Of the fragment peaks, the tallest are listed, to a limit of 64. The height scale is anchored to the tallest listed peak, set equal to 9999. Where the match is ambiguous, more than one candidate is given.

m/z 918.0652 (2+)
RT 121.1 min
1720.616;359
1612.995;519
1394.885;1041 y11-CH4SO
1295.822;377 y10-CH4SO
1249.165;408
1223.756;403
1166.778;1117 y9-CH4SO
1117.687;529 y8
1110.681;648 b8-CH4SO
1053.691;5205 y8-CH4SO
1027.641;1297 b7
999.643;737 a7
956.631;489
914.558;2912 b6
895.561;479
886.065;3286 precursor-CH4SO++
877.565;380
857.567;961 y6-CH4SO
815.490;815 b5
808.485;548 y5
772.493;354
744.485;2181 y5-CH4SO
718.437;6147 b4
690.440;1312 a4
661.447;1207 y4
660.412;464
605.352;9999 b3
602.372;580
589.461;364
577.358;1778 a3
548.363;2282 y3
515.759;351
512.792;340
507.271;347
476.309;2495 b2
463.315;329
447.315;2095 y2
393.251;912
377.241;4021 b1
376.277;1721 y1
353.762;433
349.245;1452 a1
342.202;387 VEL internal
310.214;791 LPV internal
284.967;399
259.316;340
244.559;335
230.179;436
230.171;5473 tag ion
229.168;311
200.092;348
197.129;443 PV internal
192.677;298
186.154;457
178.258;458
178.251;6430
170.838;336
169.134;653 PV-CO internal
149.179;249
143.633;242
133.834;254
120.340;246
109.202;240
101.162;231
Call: [TMT6plex]-FVELPVIM[Oxidation]LTAK[TMT6plex], 0.99
Mods: a TMT 6/10/11-plex tag on the N-terminus, oxidation on M8 and a TMT 6/10/11-plex tag on K12; Calculated monoisotopic mass: 1834.1044 Da; Error: +6.2 ppm; Matched intensity: 77%; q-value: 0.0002; Protein's organism: Desulfitobacterium hafniense

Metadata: Source species: Desulfitobacterium hafniense DCB-2. Cleavage enzyme: trypsin. Tandem mass spectra were obtained on Orbitrap Fusion Lumos by means of HCD fragmentation.